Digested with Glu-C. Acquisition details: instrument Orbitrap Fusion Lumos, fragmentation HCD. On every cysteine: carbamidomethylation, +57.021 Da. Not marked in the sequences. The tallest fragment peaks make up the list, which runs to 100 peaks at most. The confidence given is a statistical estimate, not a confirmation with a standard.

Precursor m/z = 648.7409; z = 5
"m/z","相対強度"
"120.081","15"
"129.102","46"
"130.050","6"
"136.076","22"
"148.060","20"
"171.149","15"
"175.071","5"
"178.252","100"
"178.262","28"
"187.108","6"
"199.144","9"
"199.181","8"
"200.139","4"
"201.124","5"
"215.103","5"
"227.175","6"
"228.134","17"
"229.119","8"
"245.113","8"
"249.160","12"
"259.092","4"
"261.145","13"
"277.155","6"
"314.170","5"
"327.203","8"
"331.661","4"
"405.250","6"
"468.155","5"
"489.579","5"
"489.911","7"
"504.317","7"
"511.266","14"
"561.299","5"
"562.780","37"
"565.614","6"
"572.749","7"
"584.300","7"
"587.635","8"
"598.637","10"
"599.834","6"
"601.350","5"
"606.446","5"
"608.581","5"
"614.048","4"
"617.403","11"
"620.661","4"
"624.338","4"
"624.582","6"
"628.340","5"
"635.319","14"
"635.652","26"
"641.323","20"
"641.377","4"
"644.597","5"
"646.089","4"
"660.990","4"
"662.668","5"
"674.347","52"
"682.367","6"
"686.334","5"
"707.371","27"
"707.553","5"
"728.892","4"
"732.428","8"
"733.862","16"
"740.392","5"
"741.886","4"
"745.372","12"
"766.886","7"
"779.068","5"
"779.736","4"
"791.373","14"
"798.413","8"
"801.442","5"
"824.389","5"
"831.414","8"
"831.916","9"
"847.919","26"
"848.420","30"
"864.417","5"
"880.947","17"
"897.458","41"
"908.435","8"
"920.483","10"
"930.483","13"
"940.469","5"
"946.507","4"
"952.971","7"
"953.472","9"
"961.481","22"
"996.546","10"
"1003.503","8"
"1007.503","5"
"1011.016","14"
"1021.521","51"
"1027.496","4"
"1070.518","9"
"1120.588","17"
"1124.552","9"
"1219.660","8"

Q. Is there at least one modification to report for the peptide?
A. Modifications to report: none.

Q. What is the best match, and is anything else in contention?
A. LYKVIDSSDVVVQVLDARDPMGTRSPHIE
Certainty: almost certain
Alternative assignments: none found

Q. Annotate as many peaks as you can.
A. y1-H2O 130.05 | immonium Y 136.08 | y1 148.06 | VV-CO internal 171.15 | SS internal 175.07 | DV-CO internal 187.11 | VV internal 199.14 | VQ-CO internal 200.14 | ID-CO internal 201.12 | DV internal 215.10 | VQ internal 228.13 | ID internal 229.12 | a2 249.16 | y2 261.15 | b2 277.16 | DVV internal 314.17 | VVQ internal 327.20 | b3 405.25 | y13+++ 489.58 | y13+++ M+1 489.91 | b4 504.32 | b9++ 511.27 | y10++ 562.78 | y15+++ 565.61 | y16+++ 598.64 | b5 617.40 | y17+++ 641.32 | y18+++ 674.35 | y19+++ 707.37 | b6 732.43 | y13++ 733.86 | y20+++ 740.39 | y14++ 791.37 | y15++ 847.92 | y15++ M+1 848.42 | y16++ 897.46 | y17-NH3++ 952.97 | y17-NH3++ M+1 953.47 | y17++ 961.48 | b9-H2O 1003.50 | y18++ 1011.02 | b9 1021.52 | y9 1027.50 | b10 1120.59 | y10 1124.55 | b11 1219.66

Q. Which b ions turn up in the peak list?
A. b2, b3, b4, b5, b6, b9, b10 and b11.

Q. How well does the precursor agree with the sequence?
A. The m/z should be 648.7404 in theory, so the error is +0.8 ppm.

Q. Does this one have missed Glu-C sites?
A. No site was missed.

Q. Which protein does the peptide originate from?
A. Nucleolar GTP-binding protein 2 (GNL2, Q13823), residues 210 to 238.